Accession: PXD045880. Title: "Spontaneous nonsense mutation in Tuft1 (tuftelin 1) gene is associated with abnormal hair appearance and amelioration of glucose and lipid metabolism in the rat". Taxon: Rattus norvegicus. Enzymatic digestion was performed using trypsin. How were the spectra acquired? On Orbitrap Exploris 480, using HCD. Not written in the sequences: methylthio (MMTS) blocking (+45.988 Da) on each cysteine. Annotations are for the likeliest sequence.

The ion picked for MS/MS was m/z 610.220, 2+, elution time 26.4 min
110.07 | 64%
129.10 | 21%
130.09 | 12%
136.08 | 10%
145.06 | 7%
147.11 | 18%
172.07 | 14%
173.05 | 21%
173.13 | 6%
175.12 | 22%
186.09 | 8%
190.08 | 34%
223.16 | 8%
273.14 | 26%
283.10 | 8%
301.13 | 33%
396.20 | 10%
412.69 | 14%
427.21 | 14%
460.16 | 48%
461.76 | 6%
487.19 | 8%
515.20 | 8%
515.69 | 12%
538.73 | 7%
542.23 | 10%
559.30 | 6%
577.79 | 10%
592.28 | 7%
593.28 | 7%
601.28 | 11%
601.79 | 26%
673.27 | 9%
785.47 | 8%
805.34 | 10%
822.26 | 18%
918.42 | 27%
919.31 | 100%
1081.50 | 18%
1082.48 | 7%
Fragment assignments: 175.12 is y1 +R, 427.21 is y3 +HD, 542.23 is y4 +D, 673.27 is y5 +M, 822.26 is y6 +C, 919.31 is y7 +P, 460.16 is y7^2, 173.05 is b2 +DG, 515.20 is y8-H2O^2, 515.69 is y8-NH3^2, 283.10 is b3-H2O, 145.06 is a2, 186.09 is internal-GQ, 110.07 is imm H
Candidate: DGQPCMDHDR
Probability correct: 99%
Elemental formula: C45H70N16O18S3; Calculated monoisotopic mass: 1218.4216 Da; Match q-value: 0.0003; Precursor neutral mass: 1218.425 Da